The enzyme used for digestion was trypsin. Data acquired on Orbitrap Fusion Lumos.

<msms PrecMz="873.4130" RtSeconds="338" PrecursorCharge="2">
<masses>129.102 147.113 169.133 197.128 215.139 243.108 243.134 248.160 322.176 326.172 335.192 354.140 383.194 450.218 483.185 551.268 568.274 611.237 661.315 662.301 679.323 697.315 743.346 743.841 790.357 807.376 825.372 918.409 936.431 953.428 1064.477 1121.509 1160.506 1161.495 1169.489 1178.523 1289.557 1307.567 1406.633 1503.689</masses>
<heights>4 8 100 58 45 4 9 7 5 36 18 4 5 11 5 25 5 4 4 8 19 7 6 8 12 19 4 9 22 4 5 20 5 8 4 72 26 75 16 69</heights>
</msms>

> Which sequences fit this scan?
EIPVEGGQEQQTDSTK, 99%

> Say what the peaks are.
147.11,y1
248.16,y2
335.19,y3
450.22,y4
551.27,y5
679.32,y6
807.38,y7
936.43,y8
1064.48,y9
1121.51,y10
1178.52,y11
1307.57,y12
1406.63,y13
1503.69,y14
243.13,b2
129.10,y1-18
661.32,y6-18
662.30,y6-17
790.36,y7-17
918.41,y8-18
1160.51,y11-18
1161.50,y11-17
1289.56,y12-18
743.35,y14-18(2+)
743.84,y14-17(2+)
322.18,b3-18
215.14,a2
169.13,PV-28 internal
197.13,PV internal
243.11,GGQ internal
326.17,PVE internal
383.19,PVEG internal
568.27,PVEGGQ internal

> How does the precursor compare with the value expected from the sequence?
theoretical_mz=873.4130; error=-0.1 ppm.

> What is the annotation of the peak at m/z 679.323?
At m/z 679.323: y6, corresponding to the last 6 residues (QTDSTK), charge 1+.

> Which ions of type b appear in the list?
b2.

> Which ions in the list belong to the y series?
y1, y2, y3, y4, y5, y6, y7, y8, y9, y10, y11, y12, y13 and y14.